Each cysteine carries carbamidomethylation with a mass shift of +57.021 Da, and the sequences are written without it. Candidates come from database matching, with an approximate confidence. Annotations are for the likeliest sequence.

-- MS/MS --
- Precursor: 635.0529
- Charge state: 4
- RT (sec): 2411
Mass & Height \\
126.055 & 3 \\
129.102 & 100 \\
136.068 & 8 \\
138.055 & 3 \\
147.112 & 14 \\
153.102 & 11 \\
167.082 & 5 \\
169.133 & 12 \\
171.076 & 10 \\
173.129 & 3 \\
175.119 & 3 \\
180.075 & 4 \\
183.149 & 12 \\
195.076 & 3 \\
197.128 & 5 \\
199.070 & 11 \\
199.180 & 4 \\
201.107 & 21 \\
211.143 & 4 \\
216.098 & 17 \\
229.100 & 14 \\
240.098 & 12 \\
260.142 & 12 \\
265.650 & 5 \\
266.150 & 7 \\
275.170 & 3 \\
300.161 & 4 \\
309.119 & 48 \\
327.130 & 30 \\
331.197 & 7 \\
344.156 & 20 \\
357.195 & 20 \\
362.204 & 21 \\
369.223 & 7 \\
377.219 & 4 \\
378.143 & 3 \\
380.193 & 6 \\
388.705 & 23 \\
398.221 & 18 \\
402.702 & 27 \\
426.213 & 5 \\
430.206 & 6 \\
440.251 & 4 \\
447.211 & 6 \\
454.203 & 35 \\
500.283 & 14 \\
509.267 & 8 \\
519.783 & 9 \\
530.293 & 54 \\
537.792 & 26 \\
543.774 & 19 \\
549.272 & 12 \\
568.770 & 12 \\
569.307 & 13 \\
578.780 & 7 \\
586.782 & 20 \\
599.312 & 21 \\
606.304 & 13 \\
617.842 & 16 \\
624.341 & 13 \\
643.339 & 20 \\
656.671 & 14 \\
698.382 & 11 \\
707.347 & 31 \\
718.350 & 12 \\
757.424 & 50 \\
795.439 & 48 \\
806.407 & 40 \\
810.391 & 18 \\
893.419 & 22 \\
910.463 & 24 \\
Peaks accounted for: 147.112 is y1; 275.170 is y2; 362.204 is y3; 530.293 is y5; 265.650 is y5++; 893.419 is y8; 447.211 is y8++; 568.770 is y10++; 216.098 is b2; 344.156 is b3; 129.102 is y1-H2O; 599.312 is y6-H3PO4; 300.161 is y6-H3PO4++; 698.382 is y7-H3PO4; 795.439 is y8-H3PO4; 398.221 is y8-H3PO4++; 910.463 is y9-H3PO4; 617.842 is y12-H3PO4++; 806.407 is y15-H3PO4++; 199.070 is b2-NH3; 327.130 is b3-NH3; 454.203 is b4-H2O; 810.391 is b7-H2O; 169.133 is int. PV-CO; 183.149 is int. PI-CO; 197.128 is int. PV; 201.107 is int. PM-CO; 211.143 is int. PI; 229.100 is int. PM; 260.142 is int. MK; 357.195 is int. PMK; 378.143 is int. PIS(ph); 440.251 is int. PVKD
Matches: {"QSQQPMKPIS(ph)PVKDPVS(ph)PASQK": "99%"}
Chemical formula: C103H175N29O39P2S
Theoretical neutral mass: 2536.1798 Da
Precursor mass error: +1.1 ppm
Explained intensity: 57%
From protein: TP53-binding protein 1 (TP53BP1, Q12888)
Protein positions: 1085-1106
Species: Homo sapiens

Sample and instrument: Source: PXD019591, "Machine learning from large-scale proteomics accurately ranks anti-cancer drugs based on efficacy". The analysed material came from Homo sapiens. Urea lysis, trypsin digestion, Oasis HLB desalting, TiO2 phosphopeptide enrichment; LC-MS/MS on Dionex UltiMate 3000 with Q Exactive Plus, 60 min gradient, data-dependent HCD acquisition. Sample details: material: cancer cell line. Proteins were subjected to digestion with trypsin. The data come from Q Exactive Plus.